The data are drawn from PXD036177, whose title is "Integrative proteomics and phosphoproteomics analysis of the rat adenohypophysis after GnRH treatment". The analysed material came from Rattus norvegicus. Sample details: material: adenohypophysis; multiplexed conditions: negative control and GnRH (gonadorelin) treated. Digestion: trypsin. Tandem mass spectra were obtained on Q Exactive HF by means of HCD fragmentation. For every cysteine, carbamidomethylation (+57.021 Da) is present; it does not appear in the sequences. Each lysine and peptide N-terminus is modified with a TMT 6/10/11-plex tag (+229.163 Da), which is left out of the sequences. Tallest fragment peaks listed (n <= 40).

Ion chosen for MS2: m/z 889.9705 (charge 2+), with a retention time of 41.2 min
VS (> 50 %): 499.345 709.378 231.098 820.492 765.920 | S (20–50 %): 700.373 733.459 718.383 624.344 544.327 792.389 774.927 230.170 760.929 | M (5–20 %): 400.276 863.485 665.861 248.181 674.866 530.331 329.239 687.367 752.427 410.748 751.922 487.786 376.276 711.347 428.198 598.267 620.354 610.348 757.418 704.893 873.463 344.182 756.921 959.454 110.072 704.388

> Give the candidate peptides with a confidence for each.
VAVPHSPGLCTSLPD (99%)

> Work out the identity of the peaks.
110.072 (imm H), 230.170 (tag ion), 231.098 (y2), 329.239 (b1), 344.182 (y3), 400.276 (b2), 428.198 (int PGLC), 487.786 (b8^2+), 499.345 (b3), 544.327 (b9^2+), 624.344 (b10^2+), 665.861 (b11-18^2+), 674.866 (b11^2+), 709.378 (b12-18^2+), 718.383 (b12^2+), 733.459 (b5), 765.920 (b13-18^2+), 774.927 (b13^2+), 820.492 (b6), 959.454 (y9)

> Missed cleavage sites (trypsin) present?
No site was missed.

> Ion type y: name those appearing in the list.
y2, y3 and y9.